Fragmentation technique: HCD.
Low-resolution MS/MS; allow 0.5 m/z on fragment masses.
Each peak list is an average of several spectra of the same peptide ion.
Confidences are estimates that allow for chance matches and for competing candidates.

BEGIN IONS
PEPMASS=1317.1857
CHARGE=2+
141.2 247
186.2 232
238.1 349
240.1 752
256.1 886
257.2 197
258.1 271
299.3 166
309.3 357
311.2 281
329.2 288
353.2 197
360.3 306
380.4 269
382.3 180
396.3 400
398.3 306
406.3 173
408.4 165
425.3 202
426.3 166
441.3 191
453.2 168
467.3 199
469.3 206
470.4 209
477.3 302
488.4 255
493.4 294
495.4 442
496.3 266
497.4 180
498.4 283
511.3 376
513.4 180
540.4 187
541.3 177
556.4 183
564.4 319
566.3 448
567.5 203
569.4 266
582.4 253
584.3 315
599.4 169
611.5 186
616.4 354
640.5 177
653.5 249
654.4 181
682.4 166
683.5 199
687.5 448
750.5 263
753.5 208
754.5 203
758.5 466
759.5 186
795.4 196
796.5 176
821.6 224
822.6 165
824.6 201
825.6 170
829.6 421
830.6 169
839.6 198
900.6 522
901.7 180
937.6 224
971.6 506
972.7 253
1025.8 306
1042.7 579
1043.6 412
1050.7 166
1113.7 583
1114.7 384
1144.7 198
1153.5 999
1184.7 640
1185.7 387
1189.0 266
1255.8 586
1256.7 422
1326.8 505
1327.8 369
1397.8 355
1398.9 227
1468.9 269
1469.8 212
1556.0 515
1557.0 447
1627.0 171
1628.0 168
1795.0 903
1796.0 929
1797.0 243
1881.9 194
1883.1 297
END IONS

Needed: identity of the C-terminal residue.
Lysine, i.e. K.

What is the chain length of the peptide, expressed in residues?
32 residues.

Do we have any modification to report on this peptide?
No reportable modification.

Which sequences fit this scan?
ASVAPASPASPAASAAAAAAAAAAAAQQAAAK
Confidence: 0.99

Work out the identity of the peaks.
360.3 is y4, 488.4 is y5, 616.4 is y6, 687.5 is y7, 758.5 is y8, 829.6 is y9, 900.6 is y10, 971.6 is y11, 1042.7 is y12, 1113.7 is y13, 1184.7 is y14, 1255.8 is y15, 1326.8 is y16, 1397.8 is y17, 1468.9 is y18, 1556.0 is y19, 1627.0 is y20, 1795.0 is y22, 1881.9 is y23, 1025.8 is y25++, 1153.5 is y28++, 258.1 is b3, 329.2 is b4, 426.3 is b5, 497.4 is b6, 584.3 is b7, 839.6 is b10, 470.4 is y5-H2O, 599.4 is y6-NH3, 141.2 is b2-H2O, 240.1 is b3-H2O, 408.4 is b5-H2O, 566.3 is b7-H2O, 821.6 is b10-H2O, 398.3 is a5, 469.3 is a6, 556.4 is a7, 653.5 is a8, 1050.7 is a13, 567.5 is b7-H2O M+1, 759.5 is y8 M+1, 830.6 is y9 M+1, 901.7 is y10 M+1, 972.7 is y11 M+1, 1043.6 is y12 M+1, 1114.7 is y13 M+1, 1185.7 is y14 M+1, 1256.7 is y15 M+1, 1327.8 is y16 M+1, 1398.9 is y17 M+1, 1469.8 is y18 M+1, 1557.0 is y19 M+1, 1628.0 is y20 M+1, 1796.0 is y22 M+1

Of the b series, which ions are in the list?
b3, b4, b5, b6, b7 and b10.